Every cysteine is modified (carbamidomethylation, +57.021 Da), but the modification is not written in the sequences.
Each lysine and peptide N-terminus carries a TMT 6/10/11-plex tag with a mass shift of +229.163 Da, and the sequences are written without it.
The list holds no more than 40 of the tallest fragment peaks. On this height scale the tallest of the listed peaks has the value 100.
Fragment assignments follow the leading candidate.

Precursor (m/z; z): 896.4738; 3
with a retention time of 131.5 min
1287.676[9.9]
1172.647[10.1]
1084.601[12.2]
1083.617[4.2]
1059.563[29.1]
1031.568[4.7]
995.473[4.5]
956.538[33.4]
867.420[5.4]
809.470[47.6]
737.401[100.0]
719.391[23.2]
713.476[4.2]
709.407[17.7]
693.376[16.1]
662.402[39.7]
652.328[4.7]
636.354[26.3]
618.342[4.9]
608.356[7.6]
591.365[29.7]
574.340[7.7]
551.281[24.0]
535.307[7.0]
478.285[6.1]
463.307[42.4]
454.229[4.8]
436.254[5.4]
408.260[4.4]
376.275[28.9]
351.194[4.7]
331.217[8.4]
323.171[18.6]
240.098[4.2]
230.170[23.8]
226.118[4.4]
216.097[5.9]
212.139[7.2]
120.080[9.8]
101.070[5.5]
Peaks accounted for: [(376.275, "y1+ +K"), (463.307, "y2+ +S"), (591.365, "y3+ +Q"), (662.402, "y4+ +A"), (809.470, "y5+ +F"), (956.538, "y6+ +F"), (1084.601, "y7+ +Q"), (331.217, "b1+ +T"), (478.285, "b2+ +F"), (535.307, "b3+ +G"), (636.354, "b4+ +T"), (737.401, "b5+ +T"), (1059.563, "b8+ +PPQ"), (1172.647, "b9+ +I"), (1287.676, "b10+ +D"), (574.340, "y3-NH3+"), (618.342, "b4-H2O+"), (719.391, "b5-H2O+"), (608.356, "a4+"), (709.407, "a5+"), (1031.568, "a8+"), (216.097, "SQ internal"), (226.118, "PQ internal"), (323.171, "PPQ internal"), (436.254, "PPQI internal"), (454.229, "PQID internal"), (551.281, "PPQID internal"), (652.328, "PPQIDT internal"), (101.070, "imm. Q"), (120.080, "imm. F"), (230.170, "cleaved tag")]
Candidate sequences:
  TFGTTPPQIDTSQQFFAQSK (confidence 0.99)
PTMs: only the fixed ones
Molecular formula: C116[13C]8H189N27[15N]2O37
Monoisotopic mass: 2686.4008 Da
Error: -0.5 ppm
Matched intensity: 92%
Bond coverage: 15 of 19
Protein: Acyl-CoA dehydrogenase family member 11 (ACAD11, A0ABI8A4X9)
Position in protein: 359-378
Measured neutral mass: 2686.400 Da

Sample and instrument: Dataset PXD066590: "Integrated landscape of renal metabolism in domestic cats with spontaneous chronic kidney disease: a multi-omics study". The biological source of the sample is Felis catus. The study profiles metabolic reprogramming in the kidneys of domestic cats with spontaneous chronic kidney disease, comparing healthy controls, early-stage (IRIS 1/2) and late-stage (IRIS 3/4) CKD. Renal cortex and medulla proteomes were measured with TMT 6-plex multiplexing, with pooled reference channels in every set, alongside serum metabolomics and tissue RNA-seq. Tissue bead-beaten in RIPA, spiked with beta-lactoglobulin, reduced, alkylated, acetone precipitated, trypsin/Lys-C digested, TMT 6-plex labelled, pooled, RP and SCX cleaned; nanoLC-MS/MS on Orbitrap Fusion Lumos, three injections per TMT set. Recorded for this sample: material: kidney cortex. Digestion enzyme: trypsin. The spectra were recorded on Orbitrap Fusion Lumos.